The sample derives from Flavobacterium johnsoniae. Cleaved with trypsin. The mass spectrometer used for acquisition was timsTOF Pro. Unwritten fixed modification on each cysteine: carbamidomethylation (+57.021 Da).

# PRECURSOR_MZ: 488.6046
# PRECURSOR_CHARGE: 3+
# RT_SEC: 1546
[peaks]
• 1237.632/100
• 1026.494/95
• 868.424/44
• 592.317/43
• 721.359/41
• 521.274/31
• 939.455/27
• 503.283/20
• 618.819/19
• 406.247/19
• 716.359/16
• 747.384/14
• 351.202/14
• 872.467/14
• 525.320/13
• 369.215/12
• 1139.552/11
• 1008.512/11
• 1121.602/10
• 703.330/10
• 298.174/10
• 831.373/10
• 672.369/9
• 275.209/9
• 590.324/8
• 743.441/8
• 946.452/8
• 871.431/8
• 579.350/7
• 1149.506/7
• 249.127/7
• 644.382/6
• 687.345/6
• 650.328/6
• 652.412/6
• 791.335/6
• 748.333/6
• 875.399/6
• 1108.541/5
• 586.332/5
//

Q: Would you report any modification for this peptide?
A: The answer is no.

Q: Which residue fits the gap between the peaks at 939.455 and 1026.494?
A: A difference of 87.039 is observed; it matches serine (S), residue mass 87.032.

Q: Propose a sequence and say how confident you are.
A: VKPISAFEADMKK, probability 99%

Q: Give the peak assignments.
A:
275.209: y2
298.174: int PIS
369.215: int PISA
406.247: y3
521.274: y4
579.350: b6-NH3
592.317: y5
618.819: y11^2
721.359: y6
743.441: b7
868.424: y7
939.455: y8
1026.494: y9

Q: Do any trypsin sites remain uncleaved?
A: n = 1; after K12.